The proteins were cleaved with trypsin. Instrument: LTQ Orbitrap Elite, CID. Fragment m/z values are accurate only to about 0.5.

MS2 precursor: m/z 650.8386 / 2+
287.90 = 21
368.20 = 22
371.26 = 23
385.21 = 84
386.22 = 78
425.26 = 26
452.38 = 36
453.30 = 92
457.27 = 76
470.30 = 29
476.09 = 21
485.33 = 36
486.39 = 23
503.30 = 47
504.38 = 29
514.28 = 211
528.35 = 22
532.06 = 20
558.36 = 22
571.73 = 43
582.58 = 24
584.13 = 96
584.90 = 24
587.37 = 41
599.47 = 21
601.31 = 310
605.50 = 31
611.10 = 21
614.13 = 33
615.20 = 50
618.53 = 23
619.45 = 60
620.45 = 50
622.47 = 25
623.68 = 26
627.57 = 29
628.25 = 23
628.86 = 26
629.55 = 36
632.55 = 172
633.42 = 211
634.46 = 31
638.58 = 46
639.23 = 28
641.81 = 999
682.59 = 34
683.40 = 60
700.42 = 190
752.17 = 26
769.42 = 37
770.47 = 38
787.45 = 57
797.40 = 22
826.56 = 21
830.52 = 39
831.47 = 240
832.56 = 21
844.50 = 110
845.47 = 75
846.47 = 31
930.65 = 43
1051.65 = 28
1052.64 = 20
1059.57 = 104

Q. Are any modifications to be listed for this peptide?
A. No, none to report.

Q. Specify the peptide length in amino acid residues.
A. It contains 13 residues.

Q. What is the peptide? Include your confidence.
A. QIEVMVSGPGAGR (confident)

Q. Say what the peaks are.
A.
mz,ion
371.26,b3+
452.38,b4-H2O+
453.30,b4-NH3+
457.27,y5+
470.30,b4+
514.28,y6+
601.31,y7+ or b5+
641.81,p-H2O++
700.42,y8+ or b6+
769.42,b7-H2O+
770.47,b7-NH3+
787.45,b7+
831.47,y9+
832.56,y9+ isotope
844.50,b8+
845.47,b8+ isotope
1051.65,b11-H2O+
1059.57,y11+

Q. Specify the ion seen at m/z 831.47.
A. Ion y9+ is the peak at m/z 831.47: the last 9 residues (MVSGPGAGR), charge 1+.

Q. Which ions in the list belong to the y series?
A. y5, y6, y9 and y11.